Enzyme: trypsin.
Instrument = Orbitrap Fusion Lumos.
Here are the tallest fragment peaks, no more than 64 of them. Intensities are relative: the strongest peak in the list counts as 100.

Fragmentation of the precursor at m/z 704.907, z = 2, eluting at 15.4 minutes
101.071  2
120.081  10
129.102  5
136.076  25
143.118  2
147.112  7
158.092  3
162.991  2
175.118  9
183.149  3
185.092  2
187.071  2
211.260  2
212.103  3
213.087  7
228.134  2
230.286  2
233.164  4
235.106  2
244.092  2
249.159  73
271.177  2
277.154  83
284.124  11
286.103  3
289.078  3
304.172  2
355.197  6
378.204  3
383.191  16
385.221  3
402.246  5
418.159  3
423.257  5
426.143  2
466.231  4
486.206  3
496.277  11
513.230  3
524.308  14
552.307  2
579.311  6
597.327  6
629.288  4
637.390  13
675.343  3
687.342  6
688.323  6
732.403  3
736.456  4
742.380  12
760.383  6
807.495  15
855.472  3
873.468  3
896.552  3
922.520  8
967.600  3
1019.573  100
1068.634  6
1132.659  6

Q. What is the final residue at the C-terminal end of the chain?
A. K (lysine).

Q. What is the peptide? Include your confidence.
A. YLIPDAVITYIK
Confidence: confident, 99%

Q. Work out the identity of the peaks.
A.
| m/z | ion |
|---|---|
| 1019.57 | y9 |
| 277.15 | b2 |
| 249.16 | a2 |
| 136.08 | Y immonium |
| 383.19 | internal PDAV |
| 807.50 | y7 |
| 524.31 | y4 |
| 637.39 | y5 |
| 284.12 | internal PDA |
| 496.28 | internal PDAVI |
| 922.52 | y8 |
| 213.09 | internal PD |
| 147.11 | y1 |
| 1132.66 | y10 |
| 423.26 | y3 |
| 129.10 | y1-H2O |
| 736.46 | y6 |
| 378.20 | internal ITY |
| 185.09 | internal PD-CO |
| 187.07 | internal DA |

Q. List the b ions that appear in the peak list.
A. b2.

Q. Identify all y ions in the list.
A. y1, y3, y4, y5, y6, y7, y8, y9 and y10.

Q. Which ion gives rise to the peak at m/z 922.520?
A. Assignment for m/z 922.520: y8, i.e. the last 8 residues (DAVITYIK), charge 1+.

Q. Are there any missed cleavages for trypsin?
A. No.